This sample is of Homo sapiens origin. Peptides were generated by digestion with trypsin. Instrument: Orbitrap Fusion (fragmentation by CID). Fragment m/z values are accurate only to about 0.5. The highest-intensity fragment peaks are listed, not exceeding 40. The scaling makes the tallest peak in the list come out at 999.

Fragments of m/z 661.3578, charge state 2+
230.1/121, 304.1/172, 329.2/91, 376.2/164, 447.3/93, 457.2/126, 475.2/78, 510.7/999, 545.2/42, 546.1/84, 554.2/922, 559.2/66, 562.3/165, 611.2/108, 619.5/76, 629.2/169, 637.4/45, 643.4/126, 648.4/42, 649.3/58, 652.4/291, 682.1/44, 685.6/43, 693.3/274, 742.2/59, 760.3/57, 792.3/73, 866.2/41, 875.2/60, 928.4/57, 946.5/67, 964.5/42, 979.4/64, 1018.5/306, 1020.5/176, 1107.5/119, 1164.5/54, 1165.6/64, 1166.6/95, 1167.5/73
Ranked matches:
1. TISPMVMDAK[TMT6plex] | 0.99
Molecular formula: C54[13C]4H101N12[15N]O17S2
Backbone bonds with an ion: 7 of 9
Species: Homo sapiens
Peak labels: 376.2 (y1), 447.3 (y2), 562.3 (y3), 693.3 (y4), 792.3 (y5), 1020.5 (y7), 510.7 (y7++), 1107.5 (y8), 554.2 (y8++), 629.2 (b6), 760.3 (b7), 946.5 (b9), 611.2 (b6-H2O), 742.2 (b7-H2O), 928.4 (b9-H2O), 652.4 (p-H2O++)